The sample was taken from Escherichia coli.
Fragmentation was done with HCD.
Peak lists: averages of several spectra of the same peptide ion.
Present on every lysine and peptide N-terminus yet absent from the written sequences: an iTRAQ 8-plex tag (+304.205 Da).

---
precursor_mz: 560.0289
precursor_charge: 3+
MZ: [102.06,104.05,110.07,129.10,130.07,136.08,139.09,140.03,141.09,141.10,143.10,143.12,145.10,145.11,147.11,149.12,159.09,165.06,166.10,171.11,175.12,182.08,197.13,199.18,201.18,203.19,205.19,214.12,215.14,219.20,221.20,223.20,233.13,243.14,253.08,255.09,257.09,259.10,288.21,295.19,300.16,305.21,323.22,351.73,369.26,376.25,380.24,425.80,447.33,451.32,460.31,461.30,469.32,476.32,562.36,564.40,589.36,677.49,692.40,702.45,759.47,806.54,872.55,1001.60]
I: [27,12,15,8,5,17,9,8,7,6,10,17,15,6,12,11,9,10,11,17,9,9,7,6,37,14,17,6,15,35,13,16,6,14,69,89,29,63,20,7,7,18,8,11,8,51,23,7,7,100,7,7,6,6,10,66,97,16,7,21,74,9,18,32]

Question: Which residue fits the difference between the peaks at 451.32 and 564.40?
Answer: Measured gap 113.08 versus residue mass 113.08: a match to leucine or isoleucine (L/I).

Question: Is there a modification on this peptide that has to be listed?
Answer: No, none.

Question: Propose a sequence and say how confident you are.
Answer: AVNIGLEILK
Match confidence: 0.99

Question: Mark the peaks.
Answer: 102.06 imm. E, 300.16 int GLE, 305.21 intact tag, 376.25 b1, 447.33 a2, 451.32 y1, 460.31 y5++, 564.40 y2, 589.36 b3, 677.49 y3, 702.45 b4, 759.47 b5, 806.54 y4, 872.55 b6, 1001.60 b7

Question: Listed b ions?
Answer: b1, b3, b4, b5, b6 and b7.

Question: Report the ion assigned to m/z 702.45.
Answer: The m/z 702.45 peak is b4, meaning the first 4 residues (AVNI), charge 1+.

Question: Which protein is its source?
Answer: Transaldolase B (talB, P0A870), residues 78 to 87.